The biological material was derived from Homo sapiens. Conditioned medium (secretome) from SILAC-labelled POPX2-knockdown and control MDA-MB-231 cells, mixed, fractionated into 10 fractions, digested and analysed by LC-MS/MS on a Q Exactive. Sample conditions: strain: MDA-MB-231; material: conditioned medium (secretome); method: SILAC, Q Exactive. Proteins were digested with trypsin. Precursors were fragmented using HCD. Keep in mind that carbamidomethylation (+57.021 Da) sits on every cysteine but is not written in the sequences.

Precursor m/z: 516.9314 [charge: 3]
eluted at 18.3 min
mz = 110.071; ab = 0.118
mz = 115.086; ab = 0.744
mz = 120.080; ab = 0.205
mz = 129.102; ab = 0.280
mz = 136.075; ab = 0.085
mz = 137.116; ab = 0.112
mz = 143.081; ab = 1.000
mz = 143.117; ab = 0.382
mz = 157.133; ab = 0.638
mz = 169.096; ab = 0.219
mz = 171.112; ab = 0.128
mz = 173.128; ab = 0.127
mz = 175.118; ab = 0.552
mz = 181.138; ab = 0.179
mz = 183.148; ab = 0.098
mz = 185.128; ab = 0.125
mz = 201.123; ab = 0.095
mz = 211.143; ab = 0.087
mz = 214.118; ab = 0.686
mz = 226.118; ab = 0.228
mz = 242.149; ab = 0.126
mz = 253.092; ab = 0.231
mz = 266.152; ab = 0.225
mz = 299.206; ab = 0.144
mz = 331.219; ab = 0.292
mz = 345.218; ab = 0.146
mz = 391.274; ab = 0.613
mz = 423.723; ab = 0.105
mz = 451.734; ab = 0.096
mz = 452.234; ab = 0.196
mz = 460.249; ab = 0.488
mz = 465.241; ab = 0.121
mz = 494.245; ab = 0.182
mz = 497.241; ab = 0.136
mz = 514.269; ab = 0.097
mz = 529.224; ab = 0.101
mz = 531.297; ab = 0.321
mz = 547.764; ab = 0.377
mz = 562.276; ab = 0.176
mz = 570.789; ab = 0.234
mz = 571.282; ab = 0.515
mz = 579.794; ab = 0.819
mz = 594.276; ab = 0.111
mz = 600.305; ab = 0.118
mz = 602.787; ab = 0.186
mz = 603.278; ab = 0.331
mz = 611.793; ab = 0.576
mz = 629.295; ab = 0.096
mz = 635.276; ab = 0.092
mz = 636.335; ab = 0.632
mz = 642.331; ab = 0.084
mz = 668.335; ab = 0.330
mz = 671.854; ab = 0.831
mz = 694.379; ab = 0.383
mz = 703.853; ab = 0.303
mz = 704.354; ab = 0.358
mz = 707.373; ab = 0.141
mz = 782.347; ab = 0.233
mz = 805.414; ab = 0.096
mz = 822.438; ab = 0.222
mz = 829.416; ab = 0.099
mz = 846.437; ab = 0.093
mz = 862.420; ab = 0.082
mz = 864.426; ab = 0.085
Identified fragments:
143.08	b2
671.85	y12-CH4SO++
579.79	y10-CH4SO++
115.09	a2
214.12	b3
636.34	y11-CH4SO++
611.79	y10++
175.12	y1
547.76	y9++
704.35	y12++ isotope
603.28	y10-NH3++
668.34	y11++
531.30	y4
703.85	y12++
331.22	y2
266.15	y4++
602.79	y10-H2O++
497.24	y8++
465.24	y8-CH4SO++
423.72	y7++
829.42	y7-NH3
514.27	y4-NH3
629.30	y5-NH3
846.44	y7
Match: AAAIQTM[Oxidation]SLDAERR, firm, 99%
PTMs: oxidation on M7 | Chemical formula: C62H109N21O23S | Calculated monoisotopic mass: 1547.7726 Da | Intensity explained: 54% | Backbone bonds with an ion: 9 of 13 | Organism: Homo sapiens